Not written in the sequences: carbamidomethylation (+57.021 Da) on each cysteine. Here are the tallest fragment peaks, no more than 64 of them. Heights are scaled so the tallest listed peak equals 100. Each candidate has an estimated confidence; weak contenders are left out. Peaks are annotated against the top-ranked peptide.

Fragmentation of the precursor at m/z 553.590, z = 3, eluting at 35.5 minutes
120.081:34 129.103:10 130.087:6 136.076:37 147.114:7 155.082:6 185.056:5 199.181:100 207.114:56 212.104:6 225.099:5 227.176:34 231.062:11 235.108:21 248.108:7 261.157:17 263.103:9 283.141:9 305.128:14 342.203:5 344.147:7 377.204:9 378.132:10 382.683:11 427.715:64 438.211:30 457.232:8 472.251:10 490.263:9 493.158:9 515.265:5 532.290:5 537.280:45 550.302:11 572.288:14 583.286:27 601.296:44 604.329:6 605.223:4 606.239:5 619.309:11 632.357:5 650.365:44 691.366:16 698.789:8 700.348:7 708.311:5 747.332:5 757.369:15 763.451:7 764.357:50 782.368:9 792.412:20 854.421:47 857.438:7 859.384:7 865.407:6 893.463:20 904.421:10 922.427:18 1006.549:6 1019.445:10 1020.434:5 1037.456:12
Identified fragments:
147.11	y1 +K
261.16	y3 +GG
490.26	y5 +TQ
619.31	y6 +E
782.37	y7 +Y
227.18	b2 +LL
342.20	b3 +D
457.23	b4 +D
129.10	y1-H2O
130.09	y1-NH3
472.25	y5-H2O
601.30	y6-H2O
764.36	y7-H2O
382.68	y7-H2O++
865.41	y8-H2O
922.43	y9-H2O
1037.46	y10-H2O
859.38	b8-H2O
199.18	a2
231.06	internal-DD
235.11	internal-DF-CO
263.10	internal-DF
344.15	internal-LDD
378.13	internal-DDF
493.16	internal-DDFD
120.08	imm F
136.08	imm Y
Possible identities:
1. LLDDFDGTYETQGGK (prob. 99%)
Modifications: none | Molecular formula: C72H107N17O28 | Theoretical neutral mass: 1657.7471 Da | Explained intensity: 47% | Source protein: Ephrin type-A receptor 1 (EPHA1, P21709) | Location: 773-787 | Protein's organism: Homo sapiens | Observed mass: 1657.748 Da | Order not shown by the fragments: F5-T8, T11-Q12

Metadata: The sample was obtained from Homo sapiens. Proteolysis: trypsin. Fragmentation was carried out by HCD.